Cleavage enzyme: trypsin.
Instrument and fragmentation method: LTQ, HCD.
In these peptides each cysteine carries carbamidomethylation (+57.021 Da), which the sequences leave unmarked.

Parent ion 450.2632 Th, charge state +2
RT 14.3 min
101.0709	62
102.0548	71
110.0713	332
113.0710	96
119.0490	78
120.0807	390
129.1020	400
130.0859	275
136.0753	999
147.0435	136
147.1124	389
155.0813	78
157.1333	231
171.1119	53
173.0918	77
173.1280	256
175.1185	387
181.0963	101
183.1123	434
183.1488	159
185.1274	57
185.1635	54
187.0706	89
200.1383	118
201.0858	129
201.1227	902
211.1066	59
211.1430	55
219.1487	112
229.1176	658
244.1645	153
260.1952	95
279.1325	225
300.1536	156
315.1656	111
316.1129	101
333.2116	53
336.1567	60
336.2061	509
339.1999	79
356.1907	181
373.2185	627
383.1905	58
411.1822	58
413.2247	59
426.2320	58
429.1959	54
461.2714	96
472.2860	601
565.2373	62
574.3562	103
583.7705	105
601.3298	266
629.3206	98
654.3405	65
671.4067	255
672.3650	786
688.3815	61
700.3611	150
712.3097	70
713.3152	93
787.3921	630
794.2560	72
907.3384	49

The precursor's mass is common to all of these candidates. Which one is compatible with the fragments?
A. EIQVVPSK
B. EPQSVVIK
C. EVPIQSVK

C

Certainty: 99%
Ion assignments:
201.1227	a2
229.1176	b2
336.2061	y6^2
129.1020	y1-18
147.1124	y1
130.0859	y1-17
671.4067	y6
315.1656	int QSV
574.3562	y5
461.2714	y4
339.1999	int PIQ
102.0548	a1
654.3405	b6
101.0709	imm Q
211.1066	b2-18
426.2320	int PIQS
333.2116	y3